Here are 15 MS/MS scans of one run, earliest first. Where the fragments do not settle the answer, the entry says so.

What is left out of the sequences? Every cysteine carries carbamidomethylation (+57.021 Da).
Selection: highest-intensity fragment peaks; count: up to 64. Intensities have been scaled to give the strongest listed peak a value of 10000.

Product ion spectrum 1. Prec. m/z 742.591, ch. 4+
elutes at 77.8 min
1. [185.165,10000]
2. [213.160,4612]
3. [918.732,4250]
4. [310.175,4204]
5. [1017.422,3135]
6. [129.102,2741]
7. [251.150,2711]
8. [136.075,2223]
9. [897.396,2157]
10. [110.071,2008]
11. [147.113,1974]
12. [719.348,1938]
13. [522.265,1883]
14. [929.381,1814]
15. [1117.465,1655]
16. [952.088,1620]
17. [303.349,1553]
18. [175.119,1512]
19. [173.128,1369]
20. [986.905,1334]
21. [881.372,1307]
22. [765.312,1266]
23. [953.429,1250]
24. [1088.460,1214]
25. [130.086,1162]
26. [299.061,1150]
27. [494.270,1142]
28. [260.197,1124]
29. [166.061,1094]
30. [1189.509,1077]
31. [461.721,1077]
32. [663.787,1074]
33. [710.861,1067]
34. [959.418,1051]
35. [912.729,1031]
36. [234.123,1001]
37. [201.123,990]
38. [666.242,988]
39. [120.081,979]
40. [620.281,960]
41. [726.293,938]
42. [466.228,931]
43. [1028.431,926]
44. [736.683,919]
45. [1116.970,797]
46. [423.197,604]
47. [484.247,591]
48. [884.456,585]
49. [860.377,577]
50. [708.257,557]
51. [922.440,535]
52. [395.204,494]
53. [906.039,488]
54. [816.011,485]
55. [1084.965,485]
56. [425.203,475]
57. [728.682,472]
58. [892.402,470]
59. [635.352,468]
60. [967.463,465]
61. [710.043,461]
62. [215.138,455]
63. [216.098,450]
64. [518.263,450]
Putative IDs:
1. IVLGDHVLM[Oxidation]DGGTGCVHTAPGHGEDDYK via the M+1 peak (confidence 0.90)
Assignments: Imm-H 110.071, y(1)-H2O+ 129.102, y(1)-NH3+ 130.086, Imm-Y 136.075, y(1)+ 147.113, a(2)+ 185.165, b(2)+ 213.160, GGT internal 216.098, y(2)+ 310.175, LGDH internal 423.197, y(3)+ 425.203, b(6)+ 635.352, y(12)++ 663.787, y(6)+ 726.293, y(26)+++ 918.732, y(19)++ 986.905, y(9)+ 1017.422, y(21)-CH4SO++ 1084.965, y(10)+ 1088.460, y(21)++ 1116.970, y(21)++ 13C 1117.465, y(11)+ 1189.509

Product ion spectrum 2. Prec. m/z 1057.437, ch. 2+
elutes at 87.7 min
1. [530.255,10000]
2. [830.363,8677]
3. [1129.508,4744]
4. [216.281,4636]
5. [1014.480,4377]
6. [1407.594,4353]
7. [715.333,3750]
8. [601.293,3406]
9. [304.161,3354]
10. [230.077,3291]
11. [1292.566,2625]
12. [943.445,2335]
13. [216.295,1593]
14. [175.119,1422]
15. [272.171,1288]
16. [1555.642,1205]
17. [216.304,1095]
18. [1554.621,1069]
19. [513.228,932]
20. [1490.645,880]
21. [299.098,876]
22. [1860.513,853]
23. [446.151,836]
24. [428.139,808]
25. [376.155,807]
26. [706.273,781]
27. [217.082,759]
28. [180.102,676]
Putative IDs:
1. NDSELM[Oxidation]DYDAIDNAPEER via the M+1 peak (confidence 0.99)
Assignments: y(1)+ 175.119, SE internal 217.082, b(2)+ 230.077, b(3)-H2O+ 299.098, y(2)+ 304.161, LM[Oxidation]D internal 376.155, b(4)-H2O+ 428.139, b(4)+ 446.151, y(4)-NH3+ 513.228, y(4)+ 530.255, y(5)+ 601.293, b(6)+ 706.273, y(6)+ 715.333, y(7)+ 830.363, y(8)+ 943.445, y(9)+ 1014.480, y(10)+ 1129.508, y(11)+ 1292.566, y(12)+ 1407.594, y(13)-CH4SO+ 1490.645, y(13)+ 1554.621

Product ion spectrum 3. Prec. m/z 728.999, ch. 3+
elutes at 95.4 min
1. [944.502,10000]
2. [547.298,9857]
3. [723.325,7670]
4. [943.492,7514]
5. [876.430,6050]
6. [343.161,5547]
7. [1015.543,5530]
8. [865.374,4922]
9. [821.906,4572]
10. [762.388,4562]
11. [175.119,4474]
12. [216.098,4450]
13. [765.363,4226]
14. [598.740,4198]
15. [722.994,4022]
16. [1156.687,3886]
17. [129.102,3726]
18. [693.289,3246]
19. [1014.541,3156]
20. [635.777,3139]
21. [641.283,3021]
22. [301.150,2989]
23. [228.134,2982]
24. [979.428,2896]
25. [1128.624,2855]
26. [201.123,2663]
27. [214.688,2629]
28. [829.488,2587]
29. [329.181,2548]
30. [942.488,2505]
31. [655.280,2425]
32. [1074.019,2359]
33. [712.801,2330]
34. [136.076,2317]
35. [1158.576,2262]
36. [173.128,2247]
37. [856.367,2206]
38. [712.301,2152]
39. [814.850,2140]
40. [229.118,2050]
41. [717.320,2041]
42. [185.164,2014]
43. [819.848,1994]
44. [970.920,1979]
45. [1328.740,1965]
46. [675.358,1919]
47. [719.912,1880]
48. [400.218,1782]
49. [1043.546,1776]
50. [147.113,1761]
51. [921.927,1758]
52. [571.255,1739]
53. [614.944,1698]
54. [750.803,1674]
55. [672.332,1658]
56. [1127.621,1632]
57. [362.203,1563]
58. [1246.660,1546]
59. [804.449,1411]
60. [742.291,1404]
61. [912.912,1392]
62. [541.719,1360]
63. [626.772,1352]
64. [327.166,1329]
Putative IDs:
1. GGLDLTKDDENINSQPFQR + a calcium ion in place of two protons (+37.947 Da) (site open) (confidence 0.90)
Assignments: y(1)+ 175.119, LD-CO internal 201.123, SQ internal 216.098, b(3)+ 228.134, LD internal 229.118, b(4)+ 343.161, b(10)++ 541.719, y(4)+ 547.298, b(11)++ 598.740, y(10)-H2O++ 626.772, y(10)++ 635.777, b(12)++ 655.280, y(5)+ 675.358, y(11)++ 693.289, b(13)++ 712.301, b(13)++ 13C 712.801, prec-H2O+++ 722.994, prec-NH3+++ 723.325, y(12)-NH3++ 742.291, y(12)++ 750.803, y(6)+ 762.388, y(13)++ 814.850, b(15)++ 819.848, y(14)-H2O++ 856.367, y(14)++ 865.374, y(7)+ 876.430, y(15)-H2O++ 912.912, y(16)-NH3++ 970.920, y(16)++ 979.428

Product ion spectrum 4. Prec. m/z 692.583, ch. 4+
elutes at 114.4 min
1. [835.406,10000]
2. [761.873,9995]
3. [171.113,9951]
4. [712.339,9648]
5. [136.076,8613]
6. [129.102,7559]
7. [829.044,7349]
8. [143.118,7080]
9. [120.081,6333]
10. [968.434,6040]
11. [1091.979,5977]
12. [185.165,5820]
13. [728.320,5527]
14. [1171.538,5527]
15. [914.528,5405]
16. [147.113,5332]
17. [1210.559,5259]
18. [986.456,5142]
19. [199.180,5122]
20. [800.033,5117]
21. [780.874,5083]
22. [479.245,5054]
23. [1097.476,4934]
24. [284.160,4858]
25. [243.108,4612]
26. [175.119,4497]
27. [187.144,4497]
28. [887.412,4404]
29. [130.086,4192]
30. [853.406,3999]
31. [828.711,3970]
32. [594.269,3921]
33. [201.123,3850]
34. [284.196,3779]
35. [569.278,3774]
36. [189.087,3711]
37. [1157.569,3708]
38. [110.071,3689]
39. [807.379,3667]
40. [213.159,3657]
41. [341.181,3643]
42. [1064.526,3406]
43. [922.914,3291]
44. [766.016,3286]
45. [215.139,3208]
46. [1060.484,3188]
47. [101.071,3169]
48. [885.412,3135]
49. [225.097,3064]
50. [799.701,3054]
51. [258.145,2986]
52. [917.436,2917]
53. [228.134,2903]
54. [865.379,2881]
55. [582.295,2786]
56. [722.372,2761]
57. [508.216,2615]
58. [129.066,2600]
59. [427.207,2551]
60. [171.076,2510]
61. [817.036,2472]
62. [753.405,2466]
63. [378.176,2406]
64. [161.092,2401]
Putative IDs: no peptide assigned

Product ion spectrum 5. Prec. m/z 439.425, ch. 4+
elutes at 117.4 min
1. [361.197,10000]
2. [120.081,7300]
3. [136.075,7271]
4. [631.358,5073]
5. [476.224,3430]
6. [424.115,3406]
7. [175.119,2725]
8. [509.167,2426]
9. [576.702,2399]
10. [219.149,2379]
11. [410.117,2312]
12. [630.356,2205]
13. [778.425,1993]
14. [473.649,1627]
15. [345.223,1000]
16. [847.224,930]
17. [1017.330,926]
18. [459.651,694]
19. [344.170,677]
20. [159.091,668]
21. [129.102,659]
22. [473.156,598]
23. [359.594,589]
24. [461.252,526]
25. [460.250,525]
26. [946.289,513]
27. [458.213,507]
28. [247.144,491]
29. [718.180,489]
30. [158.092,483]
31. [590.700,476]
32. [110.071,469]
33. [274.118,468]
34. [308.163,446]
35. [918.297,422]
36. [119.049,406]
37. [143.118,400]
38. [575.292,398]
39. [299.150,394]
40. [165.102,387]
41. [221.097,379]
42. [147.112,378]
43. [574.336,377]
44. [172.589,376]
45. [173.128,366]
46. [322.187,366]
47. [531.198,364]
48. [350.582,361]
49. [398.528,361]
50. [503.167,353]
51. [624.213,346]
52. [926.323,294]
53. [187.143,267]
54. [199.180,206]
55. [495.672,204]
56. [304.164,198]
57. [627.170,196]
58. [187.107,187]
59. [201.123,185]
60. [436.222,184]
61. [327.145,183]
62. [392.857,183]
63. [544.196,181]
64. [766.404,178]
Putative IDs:
1. FCEENEVAYVDWR and a calcium ion in place of two protons (+37.947 Da), position not fixed by the fragments (confidence 0.90)
Assignments: Imm-F 120.081, Imm-Y 136.075, y(1)-NH3+ 158.092, Imm-W 159.091, y(2)-NH3++ 172.589, y(1)+ 175.119, y(2)-NH3+ 344.170, y(2)+ 361.197, y(3)-H2O+ 458.213, y(3)+ 476.224, y(4)+ 575.292, b(5)+ 718.180, b(6)+ 847.224, a(7)+ 918.297, b(7)+ 946.289, b(8)+ 1017.330

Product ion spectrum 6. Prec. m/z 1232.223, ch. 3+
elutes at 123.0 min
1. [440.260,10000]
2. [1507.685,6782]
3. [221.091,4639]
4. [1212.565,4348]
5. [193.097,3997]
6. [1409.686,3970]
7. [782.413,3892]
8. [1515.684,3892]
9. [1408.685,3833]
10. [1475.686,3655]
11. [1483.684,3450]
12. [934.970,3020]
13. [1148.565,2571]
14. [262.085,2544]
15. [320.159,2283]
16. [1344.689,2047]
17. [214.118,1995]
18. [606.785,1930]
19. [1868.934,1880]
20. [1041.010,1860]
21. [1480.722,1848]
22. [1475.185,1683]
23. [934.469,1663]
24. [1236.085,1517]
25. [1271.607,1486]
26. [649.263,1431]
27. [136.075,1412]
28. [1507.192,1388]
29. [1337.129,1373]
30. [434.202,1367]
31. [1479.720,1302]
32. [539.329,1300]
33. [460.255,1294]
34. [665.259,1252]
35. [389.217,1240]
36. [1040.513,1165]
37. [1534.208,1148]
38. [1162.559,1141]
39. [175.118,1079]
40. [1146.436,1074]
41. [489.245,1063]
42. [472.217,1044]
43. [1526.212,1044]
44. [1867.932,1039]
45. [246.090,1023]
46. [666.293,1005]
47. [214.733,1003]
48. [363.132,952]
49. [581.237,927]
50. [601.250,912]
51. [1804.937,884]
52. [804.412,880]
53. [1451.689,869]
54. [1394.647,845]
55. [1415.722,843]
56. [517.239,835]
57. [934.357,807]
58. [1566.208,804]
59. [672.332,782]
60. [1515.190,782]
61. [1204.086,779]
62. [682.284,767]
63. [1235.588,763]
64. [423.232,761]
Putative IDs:
1. GYVEMTPEDMAFS[Formyl]EPDPYKAPVPAM[Oxidation]DNEVPPAR (confidence 0.85)
2. something else (confidence 0.15)
Assignments: Imm-Y 136.075, y(1)+ 175.118, a(2)+ 193.097, b(2)+ 221.091, b(3)+ 320.159, PYK internal 389.217, y(4)-NH3+ 423.232, y(4)+ 440.260, PYKA internal 460.255, y(5)+ 539.329, y(11)++ 606.785, PDPYKA internal 672.332, y(7)+ 782.413, y(15)++ 804.412, y(17)++ 934.469, y(17)++ 13C 934.970, y(19)++ 1040.513, y(19)++ 13C 1041.010, y(11)-CH4SO+ 1148.565, y(22)-CH4SO++ 1204.086, y(11)+ 1212.565, y(22)++ 1236.085, y(23)++ 1271.607, y(24)++ 1337.129, y(13)-CH4SO+ 1344.689, y(13)+ 1408.685, y(13)+ 13C 1409.686, y(14)-CH4SO+ 1415.722, y(27)-CH4SO++ 1475.686, y(14)+ 1479.720, y(14)+ 13C 1480.722, y(27)++ 1507.685, y(17)+ 1867.932, y(17)+ 13C 1868.934

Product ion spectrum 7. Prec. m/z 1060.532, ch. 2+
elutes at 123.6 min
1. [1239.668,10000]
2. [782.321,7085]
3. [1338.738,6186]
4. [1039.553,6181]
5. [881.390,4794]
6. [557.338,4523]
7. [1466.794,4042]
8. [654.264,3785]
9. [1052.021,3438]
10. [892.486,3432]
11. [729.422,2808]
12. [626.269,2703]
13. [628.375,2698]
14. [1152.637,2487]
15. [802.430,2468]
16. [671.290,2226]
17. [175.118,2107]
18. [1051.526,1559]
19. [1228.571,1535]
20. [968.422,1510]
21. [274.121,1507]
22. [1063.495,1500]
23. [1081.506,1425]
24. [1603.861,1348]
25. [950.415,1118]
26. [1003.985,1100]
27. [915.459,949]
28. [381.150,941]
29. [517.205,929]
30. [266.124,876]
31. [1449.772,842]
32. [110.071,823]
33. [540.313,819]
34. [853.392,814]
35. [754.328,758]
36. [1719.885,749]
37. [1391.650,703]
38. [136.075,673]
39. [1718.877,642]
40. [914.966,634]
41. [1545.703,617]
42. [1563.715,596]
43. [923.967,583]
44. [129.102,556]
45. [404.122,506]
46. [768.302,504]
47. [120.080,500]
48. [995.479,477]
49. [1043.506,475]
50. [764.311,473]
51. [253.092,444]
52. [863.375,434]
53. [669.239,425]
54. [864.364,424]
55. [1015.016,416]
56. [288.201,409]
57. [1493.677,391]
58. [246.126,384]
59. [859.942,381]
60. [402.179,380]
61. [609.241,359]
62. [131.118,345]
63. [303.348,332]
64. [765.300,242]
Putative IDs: unassigned

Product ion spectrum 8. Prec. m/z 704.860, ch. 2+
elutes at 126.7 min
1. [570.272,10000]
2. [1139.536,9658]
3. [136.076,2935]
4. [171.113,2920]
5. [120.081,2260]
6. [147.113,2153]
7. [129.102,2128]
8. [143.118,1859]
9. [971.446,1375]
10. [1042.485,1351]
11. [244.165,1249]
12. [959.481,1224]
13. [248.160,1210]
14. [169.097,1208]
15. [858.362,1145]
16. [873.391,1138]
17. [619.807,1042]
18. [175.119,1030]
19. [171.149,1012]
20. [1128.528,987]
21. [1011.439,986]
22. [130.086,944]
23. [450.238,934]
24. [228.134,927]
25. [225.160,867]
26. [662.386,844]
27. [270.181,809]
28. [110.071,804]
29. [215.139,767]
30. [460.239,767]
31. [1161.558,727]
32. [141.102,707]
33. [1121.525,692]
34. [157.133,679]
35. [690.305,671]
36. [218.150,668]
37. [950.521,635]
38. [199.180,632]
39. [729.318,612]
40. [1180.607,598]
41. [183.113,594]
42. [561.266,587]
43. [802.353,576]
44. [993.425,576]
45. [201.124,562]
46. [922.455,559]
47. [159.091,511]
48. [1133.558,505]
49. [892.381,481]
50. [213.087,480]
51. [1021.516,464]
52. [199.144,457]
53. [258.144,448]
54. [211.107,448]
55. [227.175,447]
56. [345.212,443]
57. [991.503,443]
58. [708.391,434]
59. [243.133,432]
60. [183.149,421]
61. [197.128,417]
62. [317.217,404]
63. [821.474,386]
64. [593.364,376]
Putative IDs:
1. GLVPAIEAADAMTK and a sodium ion in place of a proton (+21.982 Da), position not fixed by the fragments (confidence 0.90)
Assignments: y(1)-H2O+ 129.102, y(1)-NH3+ 130.086, PA-CO internal 141.102, a(2)+ 143.118, y(1)+ 147.113, PA internal 169.097, b(2)+ 171.113, VP internal 197.128, IE-CO internal 215.139, IE internal 243.133, y(2)+ 248.160, b(3)+ 270.181, y(4)+ 450.238, y(11)-H2O++ 561.266, y(11)++ 570.272, y(12)++ 619.807, b(7)-H2O+ 662.386, y(7)+ 729.318, y(8)+ 858.362, b(10)+ 959.481, y(9)+ 971.446, y(10)+ 1042.485, y(11)-H2O+ 1121.525, a(12)+ 1133.558, y(11)+ 1139.536, b(12)+ 1161.558

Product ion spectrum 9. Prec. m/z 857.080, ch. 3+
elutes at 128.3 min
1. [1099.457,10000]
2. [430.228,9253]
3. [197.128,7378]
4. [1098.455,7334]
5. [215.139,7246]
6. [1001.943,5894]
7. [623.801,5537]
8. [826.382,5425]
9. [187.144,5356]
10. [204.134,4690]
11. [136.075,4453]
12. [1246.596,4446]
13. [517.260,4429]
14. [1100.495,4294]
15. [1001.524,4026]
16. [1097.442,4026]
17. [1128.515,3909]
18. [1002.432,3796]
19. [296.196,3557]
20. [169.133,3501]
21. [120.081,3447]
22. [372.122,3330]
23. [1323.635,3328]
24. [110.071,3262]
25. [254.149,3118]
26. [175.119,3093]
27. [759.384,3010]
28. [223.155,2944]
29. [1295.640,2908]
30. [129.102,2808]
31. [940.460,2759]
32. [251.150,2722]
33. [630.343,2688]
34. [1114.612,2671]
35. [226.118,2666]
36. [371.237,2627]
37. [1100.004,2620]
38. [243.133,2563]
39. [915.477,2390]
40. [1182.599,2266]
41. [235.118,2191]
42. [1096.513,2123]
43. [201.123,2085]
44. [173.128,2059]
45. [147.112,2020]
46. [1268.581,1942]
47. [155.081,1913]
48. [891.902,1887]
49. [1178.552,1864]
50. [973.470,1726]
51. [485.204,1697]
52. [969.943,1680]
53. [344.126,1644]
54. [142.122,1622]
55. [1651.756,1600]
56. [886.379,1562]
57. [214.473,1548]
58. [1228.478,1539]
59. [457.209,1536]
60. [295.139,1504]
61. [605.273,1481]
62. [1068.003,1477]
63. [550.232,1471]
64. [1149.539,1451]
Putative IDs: no peptide assigned

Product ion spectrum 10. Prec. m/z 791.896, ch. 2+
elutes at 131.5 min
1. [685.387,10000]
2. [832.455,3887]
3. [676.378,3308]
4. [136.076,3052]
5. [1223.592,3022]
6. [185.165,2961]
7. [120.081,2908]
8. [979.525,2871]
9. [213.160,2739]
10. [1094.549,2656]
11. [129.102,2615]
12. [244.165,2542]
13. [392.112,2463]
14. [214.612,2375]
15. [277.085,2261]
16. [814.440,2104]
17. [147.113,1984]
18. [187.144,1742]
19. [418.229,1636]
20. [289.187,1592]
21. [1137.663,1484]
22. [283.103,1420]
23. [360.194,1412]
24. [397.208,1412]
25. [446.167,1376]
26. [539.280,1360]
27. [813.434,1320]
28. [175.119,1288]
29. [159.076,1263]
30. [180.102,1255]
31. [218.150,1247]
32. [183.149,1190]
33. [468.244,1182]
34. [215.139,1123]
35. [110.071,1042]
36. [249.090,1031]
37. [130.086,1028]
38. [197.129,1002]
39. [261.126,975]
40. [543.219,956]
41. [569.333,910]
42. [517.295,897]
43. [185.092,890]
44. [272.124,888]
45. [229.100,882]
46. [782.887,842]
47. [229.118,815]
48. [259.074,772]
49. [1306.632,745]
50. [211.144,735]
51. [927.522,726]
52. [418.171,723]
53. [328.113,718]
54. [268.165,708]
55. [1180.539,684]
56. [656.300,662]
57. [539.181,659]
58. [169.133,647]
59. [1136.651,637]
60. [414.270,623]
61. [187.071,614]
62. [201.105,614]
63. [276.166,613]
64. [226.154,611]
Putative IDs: none found

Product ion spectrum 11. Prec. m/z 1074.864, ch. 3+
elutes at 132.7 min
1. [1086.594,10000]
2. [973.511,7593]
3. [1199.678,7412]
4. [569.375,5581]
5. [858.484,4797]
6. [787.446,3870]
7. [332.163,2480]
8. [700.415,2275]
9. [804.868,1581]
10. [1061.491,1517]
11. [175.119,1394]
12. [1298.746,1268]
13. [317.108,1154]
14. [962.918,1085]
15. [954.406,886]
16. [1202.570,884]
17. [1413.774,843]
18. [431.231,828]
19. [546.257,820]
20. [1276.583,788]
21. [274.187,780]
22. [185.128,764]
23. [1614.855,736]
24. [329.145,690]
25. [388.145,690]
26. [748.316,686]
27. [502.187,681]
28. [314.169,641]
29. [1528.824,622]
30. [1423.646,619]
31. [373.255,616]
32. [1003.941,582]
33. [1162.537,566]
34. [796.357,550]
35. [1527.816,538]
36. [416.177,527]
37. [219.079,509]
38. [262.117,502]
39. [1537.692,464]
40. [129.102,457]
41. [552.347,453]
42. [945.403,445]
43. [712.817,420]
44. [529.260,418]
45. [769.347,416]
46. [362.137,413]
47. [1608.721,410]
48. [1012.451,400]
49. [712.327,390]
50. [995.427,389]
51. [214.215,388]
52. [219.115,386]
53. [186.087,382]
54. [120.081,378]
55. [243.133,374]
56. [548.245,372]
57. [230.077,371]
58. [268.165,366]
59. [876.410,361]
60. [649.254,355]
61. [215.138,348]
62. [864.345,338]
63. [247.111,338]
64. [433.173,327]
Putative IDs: no peptide assigned

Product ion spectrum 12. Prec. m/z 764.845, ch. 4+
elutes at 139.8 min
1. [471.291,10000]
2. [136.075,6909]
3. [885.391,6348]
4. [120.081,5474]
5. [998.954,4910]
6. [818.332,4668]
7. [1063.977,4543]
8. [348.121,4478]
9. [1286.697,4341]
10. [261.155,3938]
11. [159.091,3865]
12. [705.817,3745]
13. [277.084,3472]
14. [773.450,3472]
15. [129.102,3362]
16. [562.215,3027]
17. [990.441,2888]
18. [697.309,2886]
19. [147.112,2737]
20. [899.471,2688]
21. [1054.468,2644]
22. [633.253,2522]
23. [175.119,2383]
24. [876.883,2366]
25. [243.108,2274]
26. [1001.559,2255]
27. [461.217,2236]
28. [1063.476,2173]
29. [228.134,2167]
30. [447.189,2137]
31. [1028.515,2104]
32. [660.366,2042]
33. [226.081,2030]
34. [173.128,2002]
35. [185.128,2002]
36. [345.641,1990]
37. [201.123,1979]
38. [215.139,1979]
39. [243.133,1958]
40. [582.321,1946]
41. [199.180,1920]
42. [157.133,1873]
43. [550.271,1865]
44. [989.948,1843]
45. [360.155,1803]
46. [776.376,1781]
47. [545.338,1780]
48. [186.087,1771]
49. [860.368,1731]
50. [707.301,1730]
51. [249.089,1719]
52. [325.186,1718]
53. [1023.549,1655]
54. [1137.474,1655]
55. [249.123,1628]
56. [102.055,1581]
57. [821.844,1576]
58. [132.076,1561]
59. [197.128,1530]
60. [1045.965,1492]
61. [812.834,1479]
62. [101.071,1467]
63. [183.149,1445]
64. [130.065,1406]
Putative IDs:
1. M[Oxidation]EAVDAGQIEGGLPFDGSSIENWQPINK plus a calcium ion in place of two protons (+37.947 Da), site not determined (confidence 0.90)
Assignments: Imm-Q 101.071, Imm-E 102.055, Imm-F 120.081, y(1)-H2O+ 129.102, y(1)+ 147.112, Imm-W 159.091, SI-CO internal 173.128, GQ internal 186.087, SI internal 201.123, IE-CO internal 215.139, IN internal 228.134, IE internal 243.133, a(2)+ 249.089, y(2)+ 261.155, b(2)+ 277.084, PIN internal 325.186, b(3)+ 348.121, b(4)+ 447.189, y(4)+ 471.291, b(5)+ 562.215, y(5)-NH3+ 582.321, b(6)+ 633.253, b(8)+ 818.332, y(15)-NH3++ 876.883, y(15)++ 885.391, y(7)+ 899.471, y(18)-H2O++ 989.948, y(18)-NH3++ 990.441, y(18)++ 998.954, y(8)+ 1028.515, y(19)-H2O++ 1054.468, y(19)++ 1063.476, y(19)++ 13C 1063.977

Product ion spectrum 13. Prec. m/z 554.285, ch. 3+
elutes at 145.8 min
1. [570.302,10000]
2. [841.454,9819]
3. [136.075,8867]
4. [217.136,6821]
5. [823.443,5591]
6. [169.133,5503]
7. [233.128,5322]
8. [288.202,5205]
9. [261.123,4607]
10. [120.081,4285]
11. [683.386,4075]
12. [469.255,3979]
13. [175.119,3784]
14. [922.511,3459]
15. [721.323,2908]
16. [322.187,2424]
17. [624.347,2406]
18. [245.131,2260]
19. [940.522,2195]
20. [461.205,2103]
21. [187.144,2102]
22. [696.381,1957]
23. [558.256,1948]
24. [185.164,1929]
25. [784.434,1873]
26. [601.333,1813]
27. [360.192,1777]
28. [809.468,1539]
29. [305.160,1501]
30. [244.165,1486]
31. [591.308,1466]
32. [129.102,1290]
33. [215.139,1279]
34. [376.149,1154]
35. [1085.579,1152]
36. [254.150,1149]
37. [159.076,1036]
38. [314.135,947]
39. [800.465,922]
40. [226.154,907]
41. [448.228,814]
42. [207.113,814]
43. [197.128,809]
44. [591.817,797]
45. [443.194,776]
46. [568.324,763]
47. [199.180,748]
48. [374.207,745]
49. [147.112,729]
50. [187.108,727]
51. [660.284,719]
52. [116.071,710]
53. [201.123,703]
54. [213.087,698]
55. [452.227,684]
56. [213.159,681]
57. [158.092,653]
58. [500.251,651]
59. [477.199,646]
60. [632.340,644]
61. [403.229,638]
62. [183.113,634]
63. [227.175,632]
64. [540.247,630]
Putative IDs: no peptide assigned

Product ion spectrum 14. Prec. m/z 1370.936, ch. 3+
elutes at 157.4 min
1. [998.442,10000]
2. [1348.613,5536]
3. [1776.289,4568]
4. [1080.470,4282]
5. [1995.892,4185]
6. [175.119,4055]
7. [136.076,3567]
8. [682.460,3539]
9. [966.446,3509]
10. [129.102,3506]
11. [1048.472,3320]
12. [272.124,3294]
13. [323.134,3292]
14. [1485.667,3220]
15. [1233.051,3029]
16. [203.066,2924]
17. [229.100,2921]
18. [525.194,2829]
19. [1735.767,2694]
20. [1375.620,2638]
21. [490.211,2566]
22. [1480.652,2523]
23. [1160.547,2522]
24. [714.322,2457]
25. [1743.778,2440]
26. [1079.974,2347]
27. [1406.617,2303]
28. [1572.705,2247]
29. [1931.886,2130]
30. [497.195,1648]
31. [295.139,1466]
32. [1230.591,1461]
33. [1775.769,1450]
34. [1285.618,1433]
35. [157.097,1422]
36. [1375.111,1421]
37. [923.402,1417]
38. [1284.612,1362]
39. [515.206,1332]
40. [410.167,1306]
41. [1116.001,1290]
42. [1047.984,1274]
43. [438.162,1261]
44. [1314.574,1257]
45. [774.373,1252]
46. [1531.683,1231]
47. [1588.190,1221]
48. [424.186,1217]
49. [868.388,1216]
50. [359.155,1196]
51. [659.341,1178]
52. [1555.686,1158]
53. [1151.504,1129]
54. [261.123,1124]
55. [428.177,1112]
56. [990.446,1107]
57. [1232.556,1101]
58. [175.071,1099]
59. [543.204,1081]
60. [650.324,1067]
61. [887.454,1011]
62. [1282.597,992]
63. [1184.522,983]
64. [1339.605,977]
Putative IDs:
1. GVDSSNPMFN[Deamidated]TFANYYAAYPYYSHGMWFITQM[Oxidation]YR via the M+1 peak (confidence 0.50)
2. GVDSSNPMFNTFANYYAAYPYYSHGMWFITQM[Oxidation]YR via the M+2 peak (confidence 0.20)
3. GVDSSNPMFNTFAN[Deamidated]YYAAYPYYSHGMWFITQM[Oxidation]YR via the M+1 peak (confidence 0.20)
Either deamidation, or the instrument picked a heavier isotope.
Assignments, taking the likeliest candidate: a(2)+ 129.102, Imm-Y 136.076, b(2)+ 157.097, SS internal 175.071, y(1)+ 175.119, DS internal 203.066, PM internal 229.100, YP internal 261.123, b(3)+ 272.124, b(4)+ 359.155, YPY internal 424.186, b(5)-H2O+ 428.177, NPMF internal 490.211, b(6)-NH3+ 543.204, y(5)-CH4SO+ 650.324, y(5)+ 714.322, y(13)++ 868.388, y(15)-CH4SO++ 966.446, y(15)++ 998.442, y(16)-CH4SO++ 1047.984, y(16)++ 1079.974, y(16)++ 13C 1080.470, y(8)+ 1160.547, y(19)++ 1232.556, y(19)++ 13C 1233.051, y(10)-CH4SO+ 1284.612, y(10)-CH4SO+ 13C 1285.618, y(10)+ 1348.613, y(22)++ 1406.617, y(11)+ 1485.667, y(12)-NH3+ 1555.686, y(12)+ 1572.705, y(25)++ 1588.190, y(13)+ 1735.767, y(28)-CH4SO++ 1743.778, y(28)++ 1775.769, y(15)-CH4SO+ 1931.886, y(15)+ 1995.892

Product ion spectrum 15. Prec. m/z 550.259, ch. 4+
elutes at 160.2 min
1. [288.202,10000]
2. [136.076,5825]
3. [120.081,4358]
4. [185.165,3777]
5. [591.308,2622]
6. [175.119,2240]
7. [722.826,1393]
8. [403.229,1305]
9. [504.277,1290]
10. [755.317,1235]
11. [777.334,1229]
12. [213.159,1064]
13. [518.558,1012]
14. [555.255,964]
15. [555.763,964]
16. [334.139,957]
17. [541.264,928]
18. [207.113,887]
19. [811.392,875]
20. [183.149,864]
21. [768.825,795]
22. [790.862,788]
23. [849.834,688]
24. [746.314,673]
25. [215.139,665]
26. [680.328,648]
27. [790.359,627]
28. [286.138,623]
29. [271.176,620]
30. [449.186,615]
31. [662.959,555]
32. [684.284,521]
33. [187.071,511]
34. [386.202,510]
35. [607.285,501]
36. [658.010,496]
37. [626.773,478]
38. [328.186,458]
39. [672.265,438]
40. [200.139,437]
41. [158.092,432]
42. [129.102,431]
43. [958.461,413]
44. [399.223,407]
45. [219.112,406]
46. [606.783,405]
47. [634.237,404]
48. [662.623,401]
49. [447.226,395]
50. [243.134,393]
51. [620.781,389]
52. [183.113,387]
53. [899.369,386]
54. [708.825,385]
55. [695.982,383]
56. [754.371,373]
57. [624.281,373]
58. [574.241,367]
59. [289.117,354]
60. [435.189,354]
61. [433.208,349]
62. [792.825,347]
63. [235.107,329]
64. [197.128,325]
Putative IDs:
1. IVDAFVPLSEMFGYSTDLR plus a calcium ion in place of two protons (+37.947 Da), site not determined (confidence 0.90)
Assignments: Imm-F 120.081, Imm-Y 136.076, y(1)-NH3+ 158.092, y(1)+ 175.119, a(2)+ 185.165, DA internal 187.071, VP internal 197.128, b(2)+ 213.159, AF internal 219.112, y(2)-NH3+ 271.176, VDA internal 286.138, y(2)+ 288.202, b(3)+ 328.186, DAF internal 334.139, y(3)-NH3+ 386.202, b(4)+ 399.223, y(3)+ 403.229, VDAF internal 433.208, y(4)+ 504.277, y(5)+ 591.308, y(11)++ 672.265, y(6)+ 754.371, y(13)-NH3++ 768.825, y(13)++ 777.334, y(7)+ 811.392, y(8)+ 958.461

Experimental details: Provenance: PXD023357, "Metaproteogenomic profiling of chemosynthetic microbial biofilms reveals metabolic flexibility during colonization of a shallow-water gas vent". Sample details: organism: microbial mat metagenome (Epsilon- and Gammaproteobacteria); material: filamentous microbial biofilm; setting: shallow-water marine gas vent, about 3 m depth; extract: total protein, Laemmli buffer and urea, in-gel trypsin digest; method: label-free nanoLC-MS/MS, C18, Q Exactive HF, data-dependent acquisition. Peptides were generated by digestion with trypsin.